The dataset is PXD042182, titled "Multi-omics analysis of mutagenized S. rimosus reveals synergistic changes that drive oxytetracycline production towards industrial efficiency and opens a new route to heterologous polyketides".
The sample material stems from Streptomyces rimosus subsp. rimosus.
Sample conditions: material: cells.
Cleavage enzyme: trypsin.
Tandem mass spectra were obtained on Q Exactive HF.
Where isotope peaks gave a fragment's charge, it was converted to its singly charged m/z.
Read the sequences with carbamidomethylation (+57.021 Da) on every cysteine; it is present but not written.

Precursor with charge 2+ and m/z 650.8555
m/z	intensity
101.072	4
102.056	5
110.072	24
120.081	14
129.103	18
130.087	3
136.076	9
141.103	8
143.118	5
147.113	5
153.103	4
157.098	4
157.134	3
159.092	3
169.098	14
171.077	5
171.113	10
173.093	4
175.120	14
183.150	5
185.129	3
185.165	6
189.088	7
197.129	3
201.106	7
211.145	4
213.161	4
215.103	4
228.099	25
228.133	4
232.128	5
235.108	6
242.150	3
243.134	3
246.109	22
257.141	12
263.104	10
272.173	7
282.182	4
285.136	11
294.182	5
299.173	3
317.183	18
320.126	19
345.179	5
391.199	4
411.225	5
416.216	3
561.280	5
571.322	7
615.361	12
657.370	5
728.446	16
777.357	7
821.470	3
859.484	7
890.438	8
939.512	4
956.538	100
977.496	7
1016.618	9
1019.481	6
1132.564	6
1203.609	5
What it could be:
1) TSGVPMLGVNLGR 99%
Monoisotopic mass: 1299.6969 Da
Matched intensity: 40%
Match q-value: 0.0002
Organism: Streptomyces rimosus
Measured neutral mass: 1299.696 Da
Assignments:
171.077,b2-H2O
175.120,y1
189.088,b2
228.099,b3-H2O
246.109,b3
317.183,a4
345.179,b4
615.361,y6
728.446,y7
859.484,y8
939.512,y9-NH3
956.538,y9